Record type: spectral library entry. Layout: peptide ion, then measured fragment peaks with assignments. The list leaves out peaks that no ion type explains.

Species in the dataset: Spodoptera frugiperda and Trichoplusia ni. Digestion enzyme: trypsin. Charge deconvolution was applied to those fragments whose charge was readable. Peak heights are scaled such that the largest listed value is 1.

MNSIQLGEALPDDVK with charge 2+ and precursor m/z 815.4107
157.134   0.06 = internal AL-CO
185.129   0.08 = internal AL
242.150   0.27 = internal IQ
246.091   0.26 = b2
246.182   0.10 = y2
258.109   0.08 = internal GEA
315.113   0.29 = b3-H2O
328.114   0.19 = internal PDD
329.180   0.06 = internal SIQ
333.123   0.31 = b3
361.209   0.07 = y3
371.193   0.06 = internal LGEA
573.288   1.00 = y5
686.371   0.18 = y6
757.411   0.18 = y7
886.450   0.06 = y8
943.475   0.65 = y9
1056.559   0.37 = y10
1167.590   0.27 = y11-NH3
1184.617   0.16 = y11
1297.691   0.07 = y12
1384.736   0.09 = y13
Match confidence: 99%

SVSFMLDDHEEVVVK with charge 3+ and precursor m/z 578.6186
120.081   0.05 = immonium F
129.102   0.10 = y1-H2O
147.113   0.17 = y1
159.113   1.00 = a2
187.108   0.23 = b2
207.113   0.20 = internal SF-CO
235.108   0.19 = internal SF
246.182   0.14 = y2
366.149   0.12 = internal SFM
535.264   0.04 = y9²⁺
702.403   0.03 = y6
730.865   0.09 = y12²⁺
1069.522   0.24 = y9
1182.606   0.23 = y10
1313.643   0.29 = y11
1547.744   0.75 = y13
Match confidence: 99%

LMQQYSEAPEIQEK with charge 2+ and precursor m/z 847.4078
136.075   0.09 = immonium Y
217.137   0.25 = a2
227.102   0.13 = internal PE
245.132   0.14 = b2
257.125   0.21 = internal QQ
258.146   0.05 = y2-H2O
260.106   0.09 = internal MQ
276.156   0.08 = y2
288.118   0.04 = internal SEA
292.129   0.04 = internal QY
340.186   0.05 = internal PEI
373.189   0.26 = b3
386.203   0.14 = y3-H2O
387.188   0.15 = y3-NH3
388.164   0.05 = internal MQQ
404.214   0.20 = y3
468.243   0.12 = internal PEIQ
517.300   0.19 = y4
597.288   0.11 = y10²⁺
716.347   0.08 = y12-H2O²⁺
716.843   0.09 = y12-H2O²⁺ iso1
743.394   1.00 = y6
814.433   0.46 = y7
943.476   0.19 = y8
1030.504   0.72 = y9
1193.570   0.67 = y10
1304.598   0.10 = y11-NH3
1321.632   0.16 = y11
1432.647   0.04 = y12-NH3
Match confidence: 99%

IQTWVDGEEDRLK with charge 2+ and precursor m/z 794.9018
225.124   0.10 = b2-NH3
242.150   0.34 = b2
260.140   0.08 = internal TW-CO
288.135   0.11 = internal TW
325.187   0.08 = b3-H2O
343.198   0.22 = b3
416.299   0.11 = y3
660.374   0.07 = y5
674.337   0.07 = y11²⁺
846.432   0.58 = y7
943.444   0.08 = y8-H2O
961.459   0.72 = y8
1060.527   0.65 = y9
1246.608   0.49 = y10
1347.655   1.00 = y11
1458.690   0.14 = y12-NH3
1588.808   0.20 = parent
Match confidence: 99%